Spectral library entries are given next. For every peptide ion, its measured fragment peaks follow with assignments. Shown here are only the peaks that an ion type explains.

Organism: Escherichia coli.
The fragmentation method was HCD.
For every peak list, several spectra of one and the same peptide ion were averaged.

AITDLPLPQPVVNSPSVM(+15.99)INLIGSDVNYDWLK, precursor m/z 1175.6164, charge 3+
130.0864 <12> [y1-NH3] 147.1126 <19> [y1] 157.1337 <22> [a2] 185.1284 <25> [b2] 217.0822 <12> [int. TD]
260.1973 <16> [y2] 383.1921 <17> [b4-H2O] 401.2029 <71> [b4] 415.2041 <10> [int. DWL] 422.2392 <13> [int. PQPV]
446.2764 <29> [y3] 486.2927 <26> [a5] 496.2769 <9> [b5-H2O] 514.2861 <51> [b5] 521.3091 <14> [int. PQPVV]
561.3055 <25> [y4] 583.3492 <12> [a6] 611.3411 <27> [b6] 838.4088 <26> [y6] 937.4759 <22> [y7]
949.5352 <10> [b9] 1052.5055 <19> [y8] 1139.5465 <25> [y9] 1178.5520 <9> [y10-H2O] 1196.5588 <100> [y10]
1309.6362 <34> [y11] 1536.7719 <16> [y13]
Confidence in the match: confident, 99%

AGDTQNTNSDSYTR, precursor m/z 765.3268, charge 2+
175.1188 <17> [y1] 244.0927 <34> [b3] 327.1294 <27> [b4-H2O] 345.1400 <37> [b4] 526.2615 <50> [y4]
728.3205 <33> [y6] 842.3622 <52> [y7] 943.4098 <62> [y8] 1057.4525 <100> [y9]
Confidence in the match: confident, 99%

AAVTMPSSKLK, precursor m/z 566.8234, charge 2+
84.0814 <47> [imm K-NH3] 86.0971 <58> [imm L/I] 104.0532 <22> [imm M] 115.0868 <20> [a2] 129.1023 <58> [y1-H2O]
130.0863 <16> [y1-NH3] 143.0815 <33> [b2] 143.1178 <12> [int. AV-CO] 147.1127 <28> [y1] 171.1127 <12> [int. AV]
173.1283 <15> [int. VT-CO] 183.1128 <10> [int. VT-H2O] 201.1231 <22> [int. VT] 242.1496 <20> [b3] 325.1868 <19> [b4-H2O]
343.1973 <19> [b4] 400.2189 <21> [int. PSSK] 513.3047 <10> [int. PSSKL] 659.4083 <100> [y6] 790.4487 <28> [y7]
891.4961 <49> [y8] 990.5678 <9> [y9]
Confidence in the match: confident, 99%